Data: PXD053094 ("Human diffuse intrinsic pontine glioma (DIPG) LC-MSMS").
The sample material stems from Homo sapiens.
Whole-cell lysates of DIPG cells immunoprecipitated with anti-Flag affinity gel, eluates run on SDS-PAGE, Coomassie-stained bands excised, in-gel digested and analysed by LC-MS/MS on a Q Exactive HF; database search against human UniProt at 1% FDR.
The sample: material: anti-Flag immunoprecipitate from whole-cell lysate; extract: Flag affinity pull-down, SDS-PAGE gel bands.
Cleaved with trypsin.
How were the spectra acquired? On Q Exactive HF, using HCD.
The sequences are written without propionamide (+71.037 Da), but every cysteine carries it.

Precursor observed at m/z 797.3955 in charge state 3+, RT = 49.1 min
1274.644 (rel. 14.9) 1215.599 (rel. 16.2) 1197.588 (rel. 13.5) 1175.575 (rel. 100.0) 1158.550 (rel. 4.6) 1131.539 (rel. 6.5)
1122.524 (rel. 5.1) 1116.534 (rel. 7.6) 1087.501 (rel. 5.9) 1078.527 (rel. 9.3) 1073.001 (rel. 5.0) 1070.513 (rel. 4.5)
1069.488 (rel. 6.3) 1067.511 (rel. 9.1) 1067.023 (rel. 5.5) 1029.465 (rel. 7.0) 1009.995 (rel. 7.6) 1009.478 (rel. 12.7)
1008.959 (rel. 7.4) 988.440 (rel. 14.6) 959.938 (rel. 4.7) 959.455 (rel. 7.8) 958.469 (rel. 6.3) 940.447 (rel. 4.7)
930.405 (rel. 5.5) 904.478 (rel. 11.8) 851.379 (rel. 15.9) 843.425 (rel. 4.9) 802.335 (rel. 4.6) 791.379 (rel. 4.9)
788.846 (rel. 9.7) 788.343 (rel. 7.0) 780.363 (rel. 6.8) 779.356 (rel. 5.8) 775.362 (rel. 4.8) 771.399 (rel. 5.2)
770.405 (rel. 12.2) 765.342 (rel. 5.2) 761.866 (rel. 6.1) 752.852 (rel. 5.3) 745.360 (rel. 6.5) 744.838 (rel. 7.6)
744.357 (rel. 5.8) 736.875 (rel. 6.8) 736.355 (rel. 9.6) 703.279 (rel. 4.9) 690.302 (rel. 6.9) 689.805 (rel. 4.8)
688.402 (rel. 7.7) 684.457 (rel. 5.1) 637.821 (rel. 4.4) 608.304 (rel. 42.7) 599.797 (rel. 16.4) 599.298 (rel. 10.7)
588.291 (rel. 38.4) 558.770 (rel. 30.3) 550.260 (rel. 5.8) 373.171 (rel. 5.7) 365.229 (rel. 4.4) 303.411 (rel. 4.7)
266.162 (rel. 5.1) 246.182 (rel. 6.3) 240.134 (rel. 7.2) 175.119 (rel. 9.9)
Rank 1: KEDSYIDHKVPCTDSQVQVK 0.99
Modified residues: only the fixed ones; Intensity explained: 68%; Backbone bonds with an ion: 14 of 19; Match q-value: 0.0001; Source protein: ZZ-type zinc finger-containing protein 3 (ZZZ3, Q8IYH5); Organism: Homo sapiens; Precursor neutral mass: 2389.165 Da
Matched peaks: b2-H2O 240.134, y2 246.182, HK internal 266.162, HKV internal 365.229, b3 373.171, b9-NH3^2 550.260, b9^2 558.770, y10^2 588.291, b10-H2O^2 599.298, b10-NH3^2 599.797, b10^2 608.304, y11^2 637.821, y6 688.402, b6 736.355, y13^2 770.405, prec-H2O^3 791.379, b7 851.379, y8 904.478, b8 988.440, b17^2 1008.959, y18^2 1067.023, b18^2 1073.001, y9 1078.527, b9 1116.534, b19^2 1122.524, y19^2 1131.539, y10-NH3 1158.550, y10 1175.575, b10-H2O 1197.588, b10 1215.599, y11 1274.644